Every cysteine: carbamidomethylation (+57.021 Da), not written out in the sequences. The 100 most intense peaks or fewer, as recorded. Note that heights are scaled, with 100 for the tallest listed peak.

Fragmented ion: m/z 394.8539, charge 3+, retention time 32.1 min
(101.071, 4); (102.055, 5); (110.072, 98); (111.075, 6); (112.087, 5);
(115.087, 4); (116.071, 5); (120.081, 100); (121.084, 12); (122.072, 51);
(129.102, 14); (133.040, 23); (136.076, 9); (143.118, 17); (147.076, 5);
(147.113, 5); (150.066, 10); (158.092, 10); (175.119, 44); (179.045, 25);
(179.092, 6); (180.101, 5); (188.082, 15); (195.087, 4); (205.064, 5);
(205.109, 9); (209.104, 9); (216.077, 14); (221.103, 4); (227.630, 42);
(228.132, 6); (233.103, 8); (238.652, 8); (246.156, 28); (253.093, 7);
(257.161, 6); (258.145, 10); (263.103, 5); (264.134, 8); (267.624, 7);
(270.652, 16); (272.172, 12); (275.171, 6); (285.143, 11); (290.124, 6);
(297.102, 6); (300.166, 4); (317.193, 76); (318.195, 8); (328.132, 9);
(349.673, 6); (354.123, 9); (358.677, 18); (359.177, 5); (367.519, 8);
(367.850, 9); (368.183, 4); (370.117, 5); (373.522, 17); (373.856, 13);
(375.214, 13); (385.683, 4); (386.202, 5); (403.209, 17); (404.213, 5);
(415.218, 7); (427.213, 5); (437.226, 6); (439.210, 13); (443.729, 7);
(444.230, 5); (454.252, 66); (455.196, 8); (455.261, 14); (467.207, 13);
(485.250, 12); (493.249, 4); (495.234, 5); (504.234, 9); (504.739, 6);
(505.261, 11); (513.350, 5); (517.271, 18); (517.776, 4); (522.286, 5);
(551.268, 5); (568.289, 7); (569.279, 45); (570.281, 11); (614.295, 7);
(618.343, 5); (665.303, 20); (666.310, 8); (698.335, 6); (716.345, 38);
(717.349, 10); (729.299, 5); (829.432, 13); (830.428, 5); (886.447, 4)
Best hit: [Formyl]-HMGLFDHAAR
Probability: 90%
Calculated mass: 1181.5400 Da
Organism: Homo sapiens
Order not shown by the fragments: H1-M2
Fragment annotation: 110.072 = imm H | 111.075 = imm H 13C | 112.087 = imm R-17 | 120.081 = imm F | 121.084 = imm F 13C | 158.092 = y1-17 | 175.119 = y1 | 209.104 = int(HA) | 227.630 = y4^2+ | 228.132 = y4^2+ 13C | 246.156 = y2 | 253.093 = int(DH) | 263.103 = int(FD) | 285.143 = y5^2+ | 297.102 = b2 | 300.166 = y3-17 | 317.193 = y3 | 318.195 = y3 13C | 349.673 = y6-18^2+ | 354.123 = b3 | 358.677 = y6^2+ | 359.177 = y6^2+ 13C | 415.218 = y7^2+ | 437.226 = y4-17 | 439.210 = a4 | 443.729 = y8^2+ | 444.230 = y8^2+ 13C | 454.252 = y4 | 467.207 = b4 | 551.268 = y5-18 | 569.279 = y5 | 570.281 = y5 13C | 698.335 = y6-18 | 716.345 = y6 | 717.349 = y6 13C | 729.299 = b6 | 829.432 = y7 | 830.428 = y7 13C | 886.447 = y8

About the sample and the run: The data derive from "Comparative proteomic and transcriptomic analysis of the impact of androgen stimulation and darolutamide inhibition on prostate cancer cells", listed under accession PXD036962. Species: Homo sapiens. Sample conditions: strain: VCaP; material: prostate cancer cell line. Proteins were subjected to digestion with trypsin. Fragmentation: HCD; instrument: Q Exactive Plus.